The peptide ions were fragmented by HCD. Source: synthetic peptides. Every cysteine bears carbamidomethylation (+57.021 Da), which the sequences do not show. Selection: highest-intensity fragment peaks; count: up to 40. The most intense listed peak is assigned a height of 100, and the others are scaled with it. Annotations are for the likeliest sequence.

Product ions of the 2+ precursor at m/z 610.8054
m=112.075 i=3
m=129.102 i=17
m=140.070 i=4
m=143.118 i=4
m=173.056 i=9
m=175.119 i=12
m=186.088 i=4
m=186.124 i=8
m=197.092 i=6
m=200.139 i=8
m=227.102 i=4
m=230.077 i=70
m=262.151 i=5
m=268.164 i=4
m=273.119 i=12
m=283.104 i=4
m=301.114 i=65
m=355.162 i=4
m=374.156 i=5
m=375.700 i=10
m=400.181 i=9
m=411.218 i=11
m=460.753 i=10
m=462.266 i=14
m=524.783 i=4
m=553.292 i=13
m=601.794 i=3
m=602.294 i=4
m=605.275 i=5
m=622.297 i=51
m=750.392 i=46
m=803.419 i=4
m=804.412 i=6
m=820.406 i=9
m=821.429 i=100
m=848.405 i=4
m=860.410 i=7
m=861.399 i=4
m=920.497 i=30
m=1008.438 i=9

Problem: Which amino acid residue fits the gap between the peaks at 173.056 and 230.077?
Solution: The residue mass of glycine (G) is 57.021, which matches the gap of 57.021.

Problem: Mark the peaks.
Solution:
175.119	y1
262.151	y2
462.266	y4
622.297	y5
750.392	y6
375.700	y6++
821.429	y7
411.218	y7++
920.497	y8
460.753	y8++
524.783	y10++
553.292	y11++
173.056	b2
230.077	b3
301.114	b4
400.181	b5
605.275	y5-NH3
803.419	y7-H2O
283.104	b4-H2O
273.119	a4
601.794	prec-H2O++
602.294	prec-NH3++
186.088	internal-GGA
200.139	internal-AK

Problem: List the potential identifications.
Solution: {"DGGAVAKCSLSR": "99%"}